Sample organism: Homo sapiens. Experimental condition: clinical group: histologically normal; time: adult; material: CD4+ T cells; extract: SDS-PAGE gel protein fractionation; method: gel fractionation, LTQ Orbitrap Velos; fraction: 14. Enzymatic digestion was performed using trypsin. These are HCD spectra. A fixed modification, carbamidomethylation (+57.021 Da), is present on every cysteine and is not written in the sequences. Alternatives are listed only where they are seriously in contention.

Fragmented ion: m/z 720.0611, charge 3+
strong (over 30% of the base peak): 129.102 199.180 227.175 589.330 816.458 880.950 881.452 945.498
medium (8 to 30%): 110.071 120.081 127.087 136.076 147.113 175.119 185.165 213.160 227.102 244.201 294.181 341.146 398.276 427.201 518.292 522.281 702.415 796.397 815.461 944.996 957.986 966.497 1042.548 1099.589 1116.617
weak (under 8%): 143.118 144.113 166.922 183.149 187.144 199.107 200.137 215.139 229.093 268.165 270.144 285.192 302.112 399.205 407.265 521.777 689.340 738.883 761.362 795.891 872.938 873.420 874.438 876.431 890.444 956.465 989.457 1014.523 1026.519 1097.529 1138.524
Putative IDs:
* [Carbamyl]-LLKGIDRYNPENLATLER, probability 80%
* LLK[Carbamyl]GIDRYNPENLATLER, probability 15%
From protein: Eukaryotic translation initiation factor 3 subunit K (EIF3K, Q9UBQ5)
Annotation under the best match: 129.102 is a1, 136.076 is imm(Y), 175.119 is y1, 187.144 is int. TL-CO, 199.107 is int. PE-CO, 215.139 is int. TL, 227.102 is int. PE, 341.146 is int. NPE, 398.276 is b3, 518.292 is y4, 521.777 is y9 2+, 522.281 is y9 2+ isotope, 589.330 is y5, 702.415 is y6, 795.891 is y13 2+, 816.458 is y7, 880.950 is y15 2+, 881.452 is y15 2+ isotope, 944.996 is y16 2+, 945.498 is y8, 1042.548 is y9, 1099.589 is b9-NH3, 1116.617 is b9